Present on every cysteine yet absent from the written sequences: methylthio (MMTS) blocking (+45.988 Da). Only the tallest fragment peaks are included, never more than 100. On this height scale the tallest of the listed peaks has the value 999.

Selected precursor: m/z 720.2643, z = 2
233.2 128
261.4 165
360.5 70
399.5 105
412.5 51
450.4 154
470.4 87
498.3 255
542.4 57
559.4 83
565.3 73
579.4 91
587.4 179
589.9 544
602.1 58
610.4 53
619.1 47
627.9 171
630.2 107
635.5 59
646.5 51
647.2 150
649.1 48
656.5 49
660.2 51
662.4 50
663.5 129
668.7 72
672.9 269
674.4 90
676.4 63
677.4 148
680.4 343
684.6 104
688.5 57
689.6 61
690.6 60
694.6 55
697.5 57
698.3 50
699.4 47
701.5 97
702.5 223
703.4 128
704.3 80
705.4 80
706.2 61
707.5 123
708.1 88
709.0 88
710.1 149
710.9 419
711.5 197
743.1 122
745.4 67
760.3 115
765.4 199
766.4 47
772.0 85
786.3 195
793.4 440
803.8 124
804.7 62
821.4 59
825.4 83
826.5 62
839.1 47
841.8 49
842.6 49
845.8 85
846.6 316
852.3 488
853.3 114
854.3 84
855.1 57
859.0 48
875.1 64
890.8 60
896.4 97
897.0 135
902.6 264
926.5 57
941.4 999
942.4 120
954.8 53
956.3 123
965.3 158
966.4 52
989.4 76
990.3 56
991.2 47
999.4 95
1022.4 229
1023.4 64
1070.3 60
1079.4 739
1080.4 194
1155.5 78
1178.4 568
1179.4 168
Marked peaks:
* 450.4 = y3
* 565.3 = y4
* 680.4 = y5
* 793.4 = y6
* 610.4 = y9 2+
* 647.2 = b5
* 760.3 = b6
* 662.4 = y5-H2O
* 630.2 = b5-NH3
* 710.9 = precursor-H2O 2+
Candidate: ACCNYIDDQFR
Match probability: 90%
Also possible: none in contention
Chemical formula: C58H86N16O19S4 | Precursor error: +0.2 ppm | Matched intensity: 14% | Bond coverage: 5 of 10 | Source protein: Septin-type G domain-containing protein (BEMITA_LOCUS12396, A0A9P0AN37) | Residues: 113-123 | Taxon: Bemisia tabaci | Measured neutral mass: 1438.514 Da | Order not shown by the fragments: A1-C2, C3-Y5, Q9-R11

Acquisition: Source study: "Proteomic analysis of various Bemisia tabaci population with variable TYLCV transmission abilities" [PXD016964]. Species: Bemisia tabaci. The peptides come from proteins digested with trypsin. Data acquired on LTQ Orbitrap Velos. Fragments were measured at unit resolution, so match them within 0.5 m/z.